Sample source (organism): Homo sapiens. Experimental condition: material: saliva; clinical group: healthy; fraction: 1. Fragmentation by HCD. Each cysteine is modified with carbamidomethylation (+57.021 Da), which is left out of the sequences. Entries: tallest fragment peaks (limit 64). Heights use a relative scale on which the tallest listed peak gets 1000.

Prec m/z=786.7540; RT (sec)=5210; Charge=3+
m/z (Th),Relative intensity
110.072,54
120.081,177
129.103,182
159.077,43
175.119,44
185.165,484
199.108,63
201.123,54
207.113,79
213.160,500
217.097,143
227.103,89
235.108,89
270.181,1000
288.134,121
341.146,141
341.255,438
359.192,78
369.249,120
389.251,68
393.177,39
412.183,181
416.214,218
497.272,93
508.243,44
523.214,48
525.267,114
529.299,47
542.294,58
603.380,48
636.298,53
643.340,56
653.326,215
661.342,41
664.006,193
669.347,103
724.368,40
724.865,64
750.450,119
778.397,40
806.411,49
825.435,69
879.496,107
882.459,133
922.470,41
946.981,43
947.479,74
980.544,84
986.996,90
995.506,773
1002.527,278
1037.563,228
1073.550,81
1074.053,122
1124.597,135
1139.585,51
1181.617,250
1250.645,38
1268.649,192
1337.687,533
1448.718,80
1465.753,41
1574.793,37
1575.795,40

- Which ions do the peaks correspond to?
  110.072 imm. H | 129.103 y1-H2O | 185.165 a2 | 199.108 int. PT | 213.160 b2 | 227.103 int. PE | 270.181 b3 | 341.146 int. PEN | 341.255 a4 | 359.192 y3 | 369.249 b4 | 412.183 int. PENA | 416.214 y4 | 525.267 int. PENAL | 529.299 y5 | 643.340 y6 | 653.326 int. PENALQ | 669.347 y12++ | 724.368 y13-H2O++ | 724.865 y13-NH3++ | 806.411 y7 | 825.435 y15++ | 882.459 y16++ | 946.981 y17++ | 947.479 y17++ isotope | 986.996 y18-NH3++ | 995.506 y18++ | 1002.527 y9 | 1073.550 y20++ | 1074.053 y20++ isotope | 1139.585 y10 | 1337.687 y12 | 1448.718 y13-NH3 | 1465.753 y13

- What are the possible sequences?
  VLGVPENALQPTHPVYNIGPDK, 99%

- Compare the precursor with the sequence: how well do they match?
  From the calculated m/z, 786.7533, an error of +0.9 ppm follows.

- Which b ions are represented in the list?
  b2, b3 and b4.

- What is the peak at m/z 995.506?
  The ion y18++ gives the peak at m/z 995.506; it corresponds to the last 18 residues (PENALQPTHPVYNIGPDK), charge 2+.

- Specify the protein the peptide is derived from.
  Protein farnesyltransferase subunit beta (FNTB, P49356), residues 386 to 407.